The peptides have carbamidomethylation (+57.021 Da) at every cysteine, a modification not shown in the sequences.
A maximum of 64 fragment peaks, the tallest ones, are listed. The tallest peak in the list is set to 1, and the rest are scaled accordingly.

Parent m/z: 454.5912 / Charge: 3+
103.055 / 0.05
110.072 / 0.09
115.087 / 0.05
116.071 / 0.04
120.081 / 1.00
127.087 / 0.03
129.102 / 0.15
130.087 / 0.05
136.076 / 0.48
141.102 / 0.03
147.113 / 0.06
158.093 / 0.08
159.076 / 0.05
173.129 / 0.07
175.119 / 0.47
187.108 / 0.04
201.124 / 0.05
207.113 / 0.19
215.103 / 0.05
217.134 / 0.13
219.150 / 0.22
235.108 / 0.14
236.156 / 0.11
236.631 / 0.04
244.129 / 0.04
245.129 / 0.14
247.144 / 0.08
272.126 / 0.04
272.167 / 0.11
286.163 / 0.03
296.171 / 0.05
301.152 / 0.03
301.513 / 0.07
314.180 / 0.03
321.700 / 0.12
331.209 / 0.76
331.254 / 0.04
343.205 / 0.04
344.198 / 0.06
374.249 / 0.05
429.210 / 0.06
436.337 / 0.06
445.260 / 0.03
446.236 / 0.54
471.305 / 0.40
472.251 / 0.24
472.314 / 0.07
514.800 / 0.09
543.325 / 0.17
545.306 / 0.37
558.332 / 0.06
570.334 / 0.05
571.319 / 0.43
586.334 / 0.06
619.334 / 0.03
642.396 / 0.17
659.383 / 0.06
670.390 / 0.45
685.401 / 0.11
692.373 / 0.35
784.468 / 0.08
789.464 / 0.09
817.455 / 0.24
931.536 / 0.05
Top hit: TVRDVVFVDGVR - 99%
Molecular formula: C60H100N18O18
Calculated mass: 1360.7463 Da
Intensity explained: 63%
Bond coverage: 8 of 11
Protein: Acetyl-CoA C-acyltransferase (OGH68_29140, A0ABY6IDP4)
Residues: 4-15
Protein's organism: Streptomyces peucetius
Precursor neutral mass: 1360.752 Da
Stretches of unproven order: T1-V2, R3-D4, G10-V11
Matched peaks: y1 (175.119) | y3 (331.209) | y4 (446.236) | y5 (545.306) | y6 (692.373) | b2 (201.124) | b4 (472.251) | b4^2+ (236.631) | b5 (571.319) | b5^2+ (286.163) | b6 (670.390) | b7 (817.455) | y1-NH3 (158.093) | y3-NH3 (314.180) | y4-NH3 (429.210) | a2 (173.129) | a5 (543.325) | a6 (642.396) | a7 (789.464) | int DV-CO (187.108) | int DV (215.103) | int VF-CO (219.150) | int VF (247.144) | int VDG (272.126) | Imm-F (120.081)
Likely co-fragmented peptide: YATPFVVDPAKR, charge 3, m/z 455.25; its peaks: b2 (235.108) | y3 (374.249) | y4 (471.305) | y5 (586.334) | y6 (685.401) | y7 (784.468) | y8 (931.536)

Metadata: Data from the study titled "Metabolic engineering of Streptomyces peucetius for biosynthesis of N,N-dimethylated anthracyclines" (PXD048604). Sample from Streptomyces peucetius subsp. caesius. Proteolysis: trypsin. Fragment spectra were generated by HCD and measured on Q Exactive HF.